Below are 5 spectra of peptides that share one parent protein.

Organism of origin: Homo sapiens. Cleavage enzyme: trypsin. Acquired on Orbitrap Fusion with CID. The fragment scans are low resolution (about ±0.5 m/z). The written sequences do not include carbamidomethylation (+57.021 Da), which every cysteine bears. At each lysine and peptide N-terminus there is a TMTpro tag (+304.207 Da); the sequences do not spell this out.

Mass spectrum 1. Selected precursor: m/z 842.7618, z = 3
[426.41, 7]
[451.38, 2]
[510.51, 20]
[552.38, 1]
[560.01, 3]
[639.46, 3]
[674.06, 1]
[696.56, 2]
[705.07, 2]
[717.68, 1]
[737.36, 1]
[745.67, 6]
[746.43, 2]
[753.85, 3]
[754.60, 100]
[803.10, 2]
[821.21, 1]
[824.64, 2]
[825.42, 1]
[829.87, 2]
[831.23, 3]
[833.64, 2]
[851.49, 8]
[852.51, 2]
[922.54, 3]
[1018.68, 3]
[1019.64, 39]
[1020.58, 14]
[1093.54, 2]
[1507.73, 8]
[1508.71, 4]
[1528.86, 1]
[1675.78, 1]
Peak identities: {"y1 +K": 451.38, "y2 +T": 552.38, "y3 +S": 639.46, "y7": 1019.64, "y7(2+)": 510.51, "y8(2+) +V": 560.01, "b8": 1093.54, "b13": 1507.73, "b13-H2O(2+)": 745.67, "b13(2+) or y4": 754.60, "y7 M+1": 1020.58, "b13 M+1": 1508.71}
Peptide call: TEDSNAGNSGGNVPAPDSTK (confidence 99%)

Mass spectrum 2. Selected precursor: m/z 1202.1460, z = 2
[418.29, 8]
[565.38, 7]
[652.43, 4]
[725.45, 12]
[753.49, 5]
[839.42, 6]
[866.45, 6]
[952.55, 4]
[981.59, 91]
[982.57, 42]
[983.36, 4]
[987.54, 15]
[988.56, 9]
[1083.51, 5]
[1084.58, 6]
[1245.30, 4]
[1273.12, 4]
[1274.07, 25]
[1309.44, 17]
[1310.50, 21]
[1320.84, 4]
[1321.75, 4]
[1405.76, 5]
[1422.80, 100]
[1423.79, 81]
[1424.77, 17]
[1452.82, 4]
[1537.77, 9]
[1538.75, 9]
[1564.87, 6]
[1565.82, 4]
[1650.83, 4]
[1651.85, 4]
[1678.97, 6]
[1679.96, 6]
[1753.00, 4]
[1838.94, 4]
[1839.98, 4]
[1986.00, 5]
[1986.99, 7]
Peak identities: {"y7": 839.42, "y8 +L": 952.55, "y9 +M": 1083.51, "y12 +PEL": 1422.80, "y13 +D": 1537.77, "y14 +L": 1650.83, "y16 +ST": 1838.94, "y17 +F": 1986.00, "b1 +L": 418.29, "b2 +F": 565.38, "b3 +S": 652.43, "b4 +T": 753.49, "b5 +L": 866.45, "b6 +D": 981.59, "b9 +PEL": 1320.84, "b11 +ML": 1564.87, "b12 +N": 1678.97, "y12-NH3": 1405.76, "y6 or a4": 725.45, "b6 M+1": 982.57, "b9 M+1": 1321.75, "y12 M+1": 1423.79, "y13 M+1": 1538.75, "b11 M+1": 1565.82, "y14 M+1": 1651.85, "b12 M+1": 1679.96, "y16 M+1": 1839.98, "y17 M+1": 1986.99}
Peptide call: LFSTLDPELMLNPENLPR (confidence 99%)

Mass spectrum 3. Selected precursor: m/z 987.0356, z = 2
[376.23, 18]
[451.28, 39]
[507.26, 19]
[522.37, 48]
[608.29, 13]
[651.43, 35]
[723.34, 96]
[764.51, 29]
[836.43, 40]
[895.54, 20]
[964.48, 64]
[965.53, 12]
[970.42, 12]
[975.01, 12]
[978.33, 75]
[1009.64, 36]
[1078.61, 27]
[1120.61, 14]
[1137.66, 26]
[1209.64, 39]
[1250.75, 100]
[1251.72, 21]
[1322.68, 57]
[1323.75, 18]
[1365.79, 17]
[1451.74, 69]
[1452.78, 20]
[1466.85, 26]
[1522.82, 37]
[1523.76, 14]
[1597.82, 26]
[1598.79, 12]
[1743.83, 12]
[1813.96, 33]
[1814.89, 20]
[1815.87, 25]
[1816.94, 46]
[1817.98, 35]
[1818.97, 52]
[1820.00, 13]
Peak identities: {"y1 +K": 451.28, "y2 +A": 522.37, "y3 +E": 651.43, "y4 +L": 764.51, "y5 +M": 895.54, "y6 +N": 1009.64, "y7 +Q": 1137.66, "y8 +L": 1250.75, "y9 +D": 1365.79, "y10 +T": 1466.85, "y11 +M": 1597.82, "b1 +A": 376.23, "b2 +M": 507.26, "b3 +T": 608.29, "b4 +D": 723.34, "b5 +L": 836.43, "b6 +Q": 964.48, "b7 +N": 1078.61, "b8 +M": 1209.64, "b9 +L": 1322.68, "b10 +E": 1451.74, "b11 +A": 1522.82, "y7-NH3": 1120.61, "precursor-H2O(2+)": 978.33, "b6 M+1": 965.53, "y8 M+1": 1251.72, "b9 M+1": 1323.75, "b10 M+1": 1452.78, "b11 M+1": 1523.76, "y11 M+1": 1598.79}
Peptide call: AMTDLQNMLEAK (confidence 99%)

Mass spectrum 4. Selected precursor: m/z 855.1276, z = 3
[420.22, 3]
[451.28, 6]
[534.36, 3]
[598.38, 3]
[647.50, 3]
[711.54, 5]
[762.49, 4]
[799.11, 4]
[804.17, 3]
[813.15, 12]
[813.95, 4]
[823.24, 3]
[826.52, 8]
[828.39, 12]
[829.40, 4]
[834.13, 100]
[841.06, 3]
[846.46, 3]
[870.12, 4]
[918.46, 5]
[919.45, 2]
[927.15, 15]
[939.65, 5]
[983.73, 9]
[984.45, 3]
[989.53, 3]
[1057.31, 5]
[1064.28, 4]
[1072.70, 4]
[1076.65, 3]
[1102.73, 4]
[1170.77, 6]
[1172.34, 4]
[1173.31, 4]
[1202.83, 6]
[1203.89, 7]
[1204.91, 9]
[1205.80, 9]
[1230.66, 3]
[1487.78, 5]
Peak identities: {"y1 +K": 451.28, "y2 +M(+15.99)": 598.38, "y3 +L": 711.54, "y4 +D": 826.52, "y5 +L": 939.65, "y6 +H": 1076.65, "y15(2+)": 1072.70, "b1 +D": 420.22, "b5": 918.46, "b6 +A": 989.53, "b7 +L": 1102.73, "b8 +Q": 1230.66, "b10 +QE": 1487.78, "b11(2+) +H": 813.15, "b13(2+) +LD": 927.15, "b14(2+) +L": 983.73, "b15(2+) +M(+15.99)": 1057.31, "b5 M+1": 919.45}
Peptide call: DQQLEALQQEHLDLM(+15.99)K (confidence 99%)

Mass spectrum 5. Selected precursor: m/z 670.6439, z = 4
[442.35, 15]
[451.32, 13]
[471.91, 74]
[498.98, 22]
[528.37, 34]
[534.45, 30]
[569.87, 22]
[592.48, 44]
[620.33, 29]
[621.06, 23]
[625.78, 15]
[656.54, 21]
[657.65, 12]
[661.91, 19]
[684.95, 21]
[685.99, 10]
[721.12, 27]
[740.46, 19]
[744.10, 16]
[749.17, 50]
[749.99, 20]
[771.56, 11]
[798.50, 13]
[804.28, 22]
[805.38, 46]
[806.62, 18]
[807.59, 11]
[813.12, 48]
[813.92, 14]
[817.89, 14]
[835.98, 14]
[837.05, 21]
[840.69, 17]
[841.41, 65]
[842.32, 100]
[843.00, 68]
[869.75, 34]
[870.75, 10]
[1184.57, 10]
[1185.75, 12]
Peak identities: {"y1 +K": 451.32, "y2(2+) +K": 442.35, "y3(2+) +L": 498.98, "y4(2+) +A": 534.45, "y5(2+) +A": 569.87, "y7(2+) +ET": 684.95, "y8(2+) +Q": 749.17, "y9(2+) +Q": 813.12, "y10(2+) +L": 869.75, "y11(3+) +H": 625.78, "b5": 805.38, "b6(2+) +H": 471.91, "b7(2+) +L": 528.37, "b8(2+) +Q": 592.48, "b9(2+) +Q": 656.54, "b10(2+) +E": 721.12, "b11(2+) +T": 771.56, "b13(2+) +AA": 842.32, "b15(3+) +LK": 744.10}
Peptide call: SGQVEHLQQETAALKK (confidence 99%)

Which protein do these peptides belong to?
Golgin subfamily A member 3 (GOLGA3, Q08378).

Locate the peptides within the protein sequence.
LFSTLDPELMLNPENLPR (183-200), TEDSNAGNSGGNVPAPDSTK (251-270), AMTDLQNMLEAK (483-494), DQQLEALQQEHLDLMK (709-724), SGQVEHLQQETAALKK (821-836).

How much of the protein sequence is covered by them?
82 of the 1498 residues, or 5%.